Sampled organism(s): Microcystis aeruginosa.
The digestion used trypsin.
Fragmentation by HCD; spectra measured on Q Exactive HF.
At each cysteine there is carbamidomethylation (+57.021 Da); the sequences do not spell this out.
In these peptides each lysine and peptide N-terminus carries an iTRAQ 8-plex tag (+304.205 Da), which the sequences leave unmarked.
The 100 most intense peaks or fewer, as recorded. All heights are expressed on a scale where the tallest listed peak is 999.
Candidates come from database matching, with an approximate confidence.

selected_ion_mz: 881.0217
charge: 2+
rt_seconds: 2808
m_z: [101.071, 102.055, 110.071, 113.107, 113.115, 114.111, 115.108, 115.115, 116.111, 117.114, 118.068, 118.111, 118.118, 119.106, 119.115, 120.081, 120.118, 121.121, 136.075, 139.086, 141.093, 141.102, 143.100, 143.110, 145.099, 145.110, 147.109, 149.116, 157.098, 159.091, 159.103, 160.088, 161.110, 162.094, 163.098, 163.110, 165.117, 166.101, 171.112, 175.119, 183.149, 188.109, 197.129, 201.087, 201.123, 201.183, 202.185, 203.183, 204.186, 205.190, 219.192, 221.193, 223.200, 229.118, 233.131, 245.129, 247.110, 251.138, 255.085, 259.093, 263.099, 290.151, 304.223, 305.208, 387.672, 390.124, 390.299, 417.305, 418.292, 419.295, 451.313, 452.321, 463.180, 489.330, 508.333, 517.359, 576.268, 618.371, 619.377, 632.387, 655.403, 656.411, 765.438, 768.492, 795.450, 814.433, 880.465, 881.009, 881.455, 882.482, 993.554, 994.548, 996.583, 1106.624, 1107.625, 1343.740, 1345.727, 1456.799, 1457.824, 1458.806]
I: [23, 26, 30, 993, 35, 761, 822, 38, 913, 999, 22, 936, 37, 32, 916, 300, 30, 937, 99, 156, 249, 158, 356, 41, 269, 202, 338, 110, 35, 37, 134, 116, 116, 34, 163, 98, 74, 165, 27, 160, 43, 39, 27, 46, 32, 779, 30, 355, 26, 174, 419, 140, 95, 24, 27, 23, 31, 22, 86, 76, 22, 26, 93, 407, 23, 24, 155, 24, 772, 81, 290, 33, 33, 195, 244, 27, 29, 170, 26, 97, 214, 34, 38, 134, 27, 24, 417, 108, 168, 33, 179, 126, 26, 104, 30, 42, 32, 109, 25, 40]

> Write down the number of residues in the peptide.
It contains 10 residues.

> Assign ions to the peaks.
451.31  y1 +K
508.33  y2 +G
655.40  y3 +F
768.49  y4 +I
996.58  y6 +DI
1343.74  y9 +AEF
418.29  b1 +I
489.33  b2 +A
618.37  b3 +E
765.44  b4 +F
993.55  b6 +DI
1106.62  b7 +I
390.30  a1
463.18  internal AEFD
102.06  imm(E)
305.21  cleaved tag
113.11  tag reporter
113.12  tag reporter
114.11  tag reporter
115.11  tag reporter
115.12  tag reporter
116.11  tag reporter
117.11  tag reporter
118.11  tag reporter
118.12  tag reporter
119.11  tag reporter
119.12  tag reporter
120.12  tag reporter
121.12  tag reporter
419.30  b1 13C
452.32  y1 13C
619.38  b3 13C
656.41  y3 13C
1107.63  b7 13C

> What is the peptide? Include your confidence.
1) IAEFDIIFGK (confidence 99%)

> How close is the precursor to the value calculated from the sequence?
We calculate m/z 881.0240, so the error is -2.6 ppm.

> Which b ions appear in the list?
b1, b2, b3, b4, b6 and b7.

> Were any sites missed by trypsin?
Missed sites: 0.

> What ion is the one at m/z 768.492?
The peak at m/z 768.492 comes from y4, that is, the last 4 residues (IFGK), charge 1+.